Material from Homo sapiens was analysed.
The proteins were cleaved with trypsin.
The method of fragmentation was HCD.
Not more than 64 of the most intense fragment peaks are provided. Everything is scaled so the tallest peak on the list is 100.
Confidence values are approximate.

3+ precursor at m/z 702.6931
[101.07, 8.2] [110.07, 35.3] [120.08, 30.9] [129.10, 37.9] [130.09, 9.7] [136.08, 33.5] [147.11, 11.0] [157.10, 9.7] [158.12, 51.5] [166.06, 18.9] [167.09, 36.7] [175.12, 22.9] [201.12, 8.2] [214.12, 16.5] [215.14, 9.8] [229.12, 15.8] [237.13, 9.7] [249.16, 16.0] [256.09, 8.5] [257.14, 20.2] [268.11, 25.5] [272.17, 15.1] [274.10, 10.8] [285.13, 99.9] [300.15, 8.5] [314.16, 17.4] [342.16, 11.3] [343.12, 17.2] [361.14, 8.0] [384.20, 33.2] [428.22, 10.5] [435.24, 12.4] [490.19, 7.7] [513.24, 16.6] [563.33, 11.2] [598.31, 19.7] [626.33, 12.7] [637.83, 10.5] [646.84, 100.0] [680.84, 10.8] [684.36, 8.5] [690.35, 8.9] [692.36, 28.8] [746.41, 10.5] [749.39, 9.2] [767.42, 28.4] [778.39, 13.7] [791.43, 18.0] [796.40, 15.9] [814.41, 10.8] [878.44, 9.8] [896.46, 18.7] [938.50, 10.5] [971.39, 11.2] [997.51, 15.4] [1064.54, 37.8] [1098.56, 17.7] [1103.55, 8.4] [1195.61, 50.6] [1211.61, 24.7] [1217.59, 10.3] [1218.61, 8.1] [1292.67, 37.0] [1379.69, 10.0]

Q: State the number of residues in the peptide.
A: 18 amino acid residues.

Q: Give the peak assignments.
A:
| m/z | ion |
|---|---|
| 646.84 | y11(2+) |
| 285.13 | b2 |
| 1195.61 | y10 |
| 1292.67 | y11 |
| 110.07 | Imm-H |
| 136.08 | Imm-Y |
| 384.20 | b3 |
| 120.08 | Imm-F |
| 767.42 | y6 |
| 175.12 | y1 |
| 257.14 | a2 |
| 598.31 | y10(2+) |
| 896.46 | y7 |
| 1098.56 | y9 |
| 513.24 | b4 |
| 796.40 | b7-H2O |
| 229.12 | int VE |
| 997.51 | y8 |
| 272.17 | y2 |
| 626.33 | b5 |
| 435.24 | y3 |
| 563.33 | y4 |
| 814.41 | b7 |
| 637.83 | y11-H2O(2+) |
| 1379.69 | y12 |
| 215.14 | int LT |
| 690.35 | y12(2+) |
| 300.15 | int PTT |
| 201.12 | int VE-CO |

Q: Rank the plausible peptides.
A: FHVELTSPPTTEGFKYPR (0.99)

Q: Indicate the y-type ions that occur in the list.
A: y1, y2, y3, y4, y6, y7, y8, y9, y10, y11 and y12.